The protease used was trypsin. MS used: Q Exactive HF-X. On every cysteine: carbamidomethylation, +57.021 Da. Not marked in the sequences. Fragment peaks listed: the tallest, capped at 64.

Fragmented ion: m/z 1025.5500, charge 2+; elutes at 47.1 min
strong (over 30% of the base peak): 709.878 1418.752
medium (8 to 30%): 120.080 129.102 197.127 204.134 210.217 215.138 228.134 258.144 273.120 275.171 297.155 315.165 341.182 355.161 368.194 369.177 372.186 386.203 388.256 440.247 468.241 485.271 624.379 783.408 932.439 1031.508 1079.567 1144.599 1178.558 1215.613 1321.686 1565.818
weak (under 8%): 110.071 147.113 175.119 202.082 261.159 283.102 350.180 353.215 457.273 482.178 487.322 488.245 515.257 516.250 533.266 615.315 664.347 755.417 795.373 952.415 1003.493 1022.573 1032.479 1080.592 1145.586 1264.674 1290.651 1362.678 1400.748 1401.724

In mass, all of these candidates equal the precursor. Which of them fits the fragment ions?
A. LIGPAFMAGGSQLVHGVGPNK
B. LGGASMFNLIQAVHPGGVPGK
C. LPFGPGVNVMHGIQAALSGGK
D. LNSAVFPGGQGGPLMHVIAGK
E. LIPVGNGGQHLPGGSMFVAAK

Pick D, LNSAVFPGGQGGPLMHVIAGK. Matched b and y ions stand at 2 for A, 5 for B, 3 for C, 18 for D and 2 for E.

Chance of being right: 98%
Explained peaks: immonium H 110.071, immonium F 120.080, y_1-H2O 129.102, y_1 147.113, internal NS 202.082, y_2 204.134, b_2 228.134, y_3-NH3 258.144, internal NSA 273.120, y_3 275.171, b_3-H2O 297.155, b_3 315.165, b_4-H2O 368.194, b_4-NH3 369.177, internal NSAV 372.186, b_4 386.203, y_4 388.256, a_5 457.273, b_5-NH3 468.241, b_5 485.271, y_5 487.322, b_6-NH3 615.315, y_6 624.379, y_15²⁺ 709.878, y_7 755.417, y_16²⁺ 783.408, y_10 1022.573, y_13 1264.674, y_14 1321.686, y_15-NH3 1401.724, y_15 1418.752, y_16 1565.818